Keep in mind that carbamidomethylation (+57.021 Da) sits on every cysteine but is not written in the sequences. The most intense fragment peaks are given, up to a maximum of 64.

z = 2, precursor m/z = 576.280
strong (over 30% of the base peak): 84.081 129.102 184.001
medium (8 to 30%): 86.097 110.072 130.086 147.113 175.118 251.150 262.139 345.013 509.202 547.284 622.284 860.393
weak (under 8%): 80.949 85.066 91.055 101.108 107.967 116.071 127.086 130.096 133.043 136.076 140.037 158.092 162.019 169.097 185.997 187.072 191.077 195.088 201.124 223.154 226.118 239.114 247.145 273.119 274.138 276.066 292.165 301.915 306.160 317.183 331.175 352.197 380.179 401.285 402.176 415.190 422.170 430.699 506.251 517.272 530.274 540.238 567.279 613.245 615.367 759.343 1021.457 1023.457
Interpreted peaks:
147.11 → y1 +K
262.14 → y2 +D
422.17 → y3 +C
509.20 → y4 +S
622.28 → y5 +L
759.34 → y6 +H
380.18 → y6²⁺
860.39 → y7 +T
430.70 → y7²⁺
1023.46 → y8 +Y
292.17 → b2 +KY
530.27 → b4 +TH
129.10 → y1-H2O
130.09 → y1-NH3
101.11 → a1
567.28 → p-H2O²⁺
352.20 → int. THL
402.18 → int. YTH
84.08 → imm. K-NH3
86.10 → imm. L/I
110.07 → imm. H
133.04 → imm. C(cam)
136.08 → imm. Y
Ranked matches:
1. KYTHLSCDK (confidence 99%)
Mods: only the fixed ones
Molecular formula: C49H78N14O16S
Explained intensity: 61%
Backbone bonds with an ion: 8 of 8
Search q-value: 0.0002
Protein: Complement factor I (CFI, P05156)
Precursor neutral mass: 1150.545 Da
Stretches of unproven order: none

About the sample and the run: The sample under study is from Homo sapiens. Sample details: material: skin, inner arm (sun-protected); extract: cellular fraction (NaCl/CHAPS). The digesting enzyme was trypsin. The instrument used was LTQ Orbitrap Velos.